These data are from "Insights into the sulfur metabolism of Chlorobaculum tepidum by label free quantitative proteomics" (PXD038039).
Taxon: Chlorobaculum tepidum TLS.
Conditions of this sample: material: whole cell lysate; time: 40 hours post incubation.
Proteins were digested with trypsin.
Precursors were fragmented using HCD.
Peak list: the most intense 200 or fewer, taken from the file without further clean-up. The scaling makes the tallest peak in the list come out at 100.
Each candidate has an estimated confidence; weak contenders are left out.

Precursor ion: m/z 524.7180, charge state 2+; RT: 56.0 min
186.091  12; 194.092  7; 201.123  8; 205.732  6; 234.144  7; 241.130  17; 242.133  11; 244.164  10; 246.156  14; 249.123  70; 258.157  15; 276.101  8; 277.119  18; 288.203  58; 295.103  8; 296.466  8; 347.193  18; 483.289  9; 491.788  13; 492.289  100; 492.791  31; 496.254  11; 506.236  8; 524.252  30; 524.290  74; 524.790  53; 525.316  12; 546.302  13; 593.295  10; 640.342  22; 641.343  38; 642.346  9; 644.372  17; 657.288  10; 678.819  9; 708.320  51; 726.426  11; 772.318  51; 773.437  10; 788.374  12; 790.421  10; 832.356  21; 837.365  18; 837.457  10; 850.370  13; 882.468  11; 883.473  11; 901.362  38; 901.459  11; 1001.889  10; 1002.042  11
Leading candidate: FEDYM(ox)AEK (confidence 99%)
Elemental formula: C46H65N9O17S
Calculated mass: 1047.4219 Da
Error: -0.4 ppm
Explained intensity: 27%
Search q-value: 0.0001
From protein: Glycogen phosphorylase family protein (CT1596, Q8KC30)
Position in protein: 73-80
Organism: Chlorobaculum tepidum
Residues the ladder does not order: Y4-M5, A6-K8
Ions assigned:
a2	249.123
b2	277.119
y3	347.193
y5-CH4SO	593.295
y5	657.288
y6-CH4SO	708.320
y6	772.318
y7-CH4SO	837.365
y7	901.362